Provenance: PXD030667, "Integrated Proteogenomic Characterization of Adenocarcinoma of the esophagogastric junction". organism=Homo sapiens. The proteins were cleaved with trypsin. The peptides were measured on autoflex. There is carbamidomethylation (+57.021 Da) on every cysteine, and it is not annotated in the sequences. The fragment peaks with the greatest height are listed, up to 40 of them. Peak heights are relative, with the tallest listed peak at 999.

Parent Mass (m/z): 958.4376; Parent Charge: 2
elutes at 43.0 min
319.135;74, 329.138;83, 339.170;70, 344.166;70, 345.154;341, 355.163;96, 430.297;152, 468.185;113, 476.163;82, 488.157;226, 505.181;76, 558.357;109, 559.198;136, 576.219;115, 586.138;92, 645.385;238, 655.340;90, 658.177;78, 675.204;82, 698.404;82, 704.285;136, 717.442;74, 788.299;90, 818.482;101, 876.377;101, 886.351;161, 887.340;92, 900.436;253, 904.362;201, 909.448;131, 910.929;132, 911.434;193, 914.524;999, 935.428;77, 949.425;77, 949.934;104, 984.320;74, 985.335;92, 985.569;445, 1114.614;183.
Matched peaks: {"430.30": "y4", "558.36": "y5", "645.39": "y6", "914.52": "y9", "985.57": "y10", "1114.61": "y11", "698.40": "y7-H2O", "345.15": "b3-H3PO4", "505.18": "b4-H3PO4", "586.14": "b4-NH3", "576.22": "b5-H3PO4", "704.29": "b6-H3PO4", "904.36": "b8-H3PO4", "984.32": "b8-H2O", "909.45": "precursor-H3PO4++", "949.43": "precursor-H2O++", "949.93": "precursor-NH3++"}
Matches:
1. QS[Phospho]FCAQEAPTASQGLLK (almost certain, 99%)
Elemental formula: C78H127N22O30PS | Monoisotopic mass: 1914.8547 Da | Precursor mass error: +3.1 ppm | Explained intensity: 58% | Backbone bonds with an ion: 6 of 16 | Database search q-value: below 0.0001 | Neutral mass: 1914.861 Da | Residues the ladder does not order: Q1-Q6, P9-A11, G14-K17